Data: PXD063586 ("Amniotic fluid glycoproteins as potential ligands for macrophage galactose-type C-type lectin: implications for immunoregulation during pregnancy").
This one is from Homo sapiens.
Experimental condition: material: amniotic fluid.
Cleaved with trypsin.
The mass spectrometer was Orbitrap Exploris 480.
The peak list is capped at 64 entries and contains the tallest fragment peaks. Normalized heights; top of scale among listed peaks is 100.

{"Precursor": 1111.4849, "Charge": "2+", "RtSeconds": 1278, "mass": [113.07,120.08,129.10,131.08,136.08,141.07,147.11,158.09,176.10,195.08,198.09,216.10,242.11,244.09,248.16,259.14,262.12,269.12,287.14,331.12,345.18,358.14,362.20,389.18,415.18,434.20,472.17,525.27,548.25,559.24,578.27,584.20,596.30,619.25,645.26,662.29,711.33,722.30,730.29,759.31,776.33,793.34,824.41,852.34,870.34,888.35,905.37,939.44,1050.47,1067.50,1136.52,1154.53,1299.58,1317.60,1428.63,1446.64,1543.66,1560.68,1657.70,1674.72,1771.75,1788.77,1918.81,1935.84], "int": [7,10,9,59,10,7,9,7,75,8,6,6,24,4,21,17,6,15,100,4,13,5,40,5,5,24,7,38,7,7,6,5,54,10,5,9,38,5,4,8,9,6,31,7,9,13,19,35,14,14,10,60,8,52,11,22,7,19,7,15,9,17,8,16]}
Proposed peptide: (cam)-TQFNNNEYSQDLDAYNTK (45%)
Annotated peaks: 120.08: F immonium, 131.08: a1, 136.08: Y immonium, 147.11: y1, 198.09: int(SQ-H2O), 216.10: int(SQ), 244.09: int(NE), 248.16: y2, 259.14: a2, 262.12: int(FN), 269.12: b2-H2O, 287.14: b2, 331.12: int(SQD), 345.18: y3-NH3, 358.14: int(NNE), 362.20: y3, 415.18: int(DLDA), 434.20: b3, 525.27: y4, 548.25: b4, 596.30: y5, 645.26: b5-NH3, 662.29: b5, 711.33: y6, 759.31: b6-NH3, 776.33: b6, 824.41: y7, 888.35: b7-NH3, 905.37: b7, 939.44: y8, 1050.47: y9-NH3, 1067.50: y9, 1136.52: y10-H2O, 1154.53: y10, 1299.58: y11-H2O, 1317.60: y11, 1428.63: y12-H2O, 1446.64: y12, 1543.66: y13-NH3, 1560.68: y13, 1657.70: y14-NH3, 1674.72: y14, 1771.75: y15-NH3, 1788.77: y15, 1918.81: y16-NH3, 1935.84: y16